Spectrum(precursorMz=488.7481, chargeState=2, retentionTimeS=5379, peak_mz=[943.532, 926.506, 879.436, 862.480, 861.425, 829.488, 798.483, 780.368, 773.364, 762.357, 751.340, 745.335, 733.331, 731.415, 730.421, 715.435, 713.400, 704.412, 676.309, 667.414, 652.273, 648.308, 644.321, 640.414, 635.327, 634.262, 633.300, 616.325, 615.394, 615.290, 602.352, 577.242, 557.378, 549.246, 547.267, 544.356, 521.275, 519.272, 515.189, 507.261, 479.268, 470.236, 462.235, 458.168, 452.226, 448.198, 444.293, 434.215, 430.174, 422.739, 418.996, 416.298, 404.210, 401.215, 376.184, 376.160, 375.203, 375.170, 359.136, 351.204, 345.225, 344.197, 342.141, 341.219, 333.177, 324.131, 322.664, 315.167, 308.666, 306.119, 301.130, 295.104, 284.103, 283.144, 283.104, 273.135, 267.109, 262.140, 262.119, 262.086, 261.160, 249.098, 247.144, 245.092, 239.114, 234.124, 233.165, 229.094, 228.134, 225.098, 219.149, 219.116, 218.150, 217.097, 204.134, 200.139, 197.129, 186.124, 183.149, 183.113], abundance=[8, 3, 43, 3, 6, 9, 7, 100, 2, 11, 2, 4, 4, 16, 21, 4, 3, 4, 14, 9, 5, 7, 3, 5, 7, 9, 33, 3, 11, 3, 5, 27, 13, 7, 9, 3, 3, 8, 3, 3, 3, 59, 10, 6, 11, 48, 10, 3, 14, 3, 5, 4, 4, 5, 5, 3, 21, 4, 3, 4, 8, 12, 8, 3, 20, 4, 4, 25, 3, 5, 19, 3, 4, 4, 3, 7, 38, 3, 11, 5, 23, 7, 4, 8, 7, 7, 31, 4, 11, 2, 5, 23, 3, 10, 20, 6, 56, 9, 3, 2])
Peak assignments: y2 (204.134) | y3 (333.177) | y4 (470.236) | y5 (633.300) | y6 (780.368) | y7 (879.436) | b2 (197.129) | b3 (344.197) | b4 (507.261) | b5 (644.321) | b5²⁺ (322.664) | b6 (773.364) | y2-H2O (186.124) | y3-H2O (315.167) | y4-H2O (452.226) | y5-H2O (615.290) | y6-H2O (762.357) | y7-H2O (861.425) | a4 (479.268) | a5 (616.325) | int HEG-H2O (306.119) | int HEG (324.131) | int YHE (430.174) | int FYH (448.198) | int VFYH (547.267) | int FYHE (577.242)
Match: PVFYHEGK
Match confidence: secure, 99%
Modifications: none
Precursor mass error: +0.2 ppm
Share of listed intensity explained: 49%
Bonds covered: 6 of 7
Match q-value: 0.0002
Source protein: P840 reaction center 17 kDa protein (pscD, Q8KEP5)
Residues: 118-125
Species: Chlorobaculum tepidum
Cleavage: one end was not made by the enzyme
Order taken from the database: G7-K8

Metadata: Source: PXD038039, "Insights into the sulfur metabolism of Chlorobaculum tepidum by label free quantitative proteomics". In terms of species, the sample is from Chlorobaculum tepidum TLS. Recorded for this sample: material: whole cell lysate; time: 40 hours post incubation. The digestion used trypsin. Peptide fragmentation: HCD.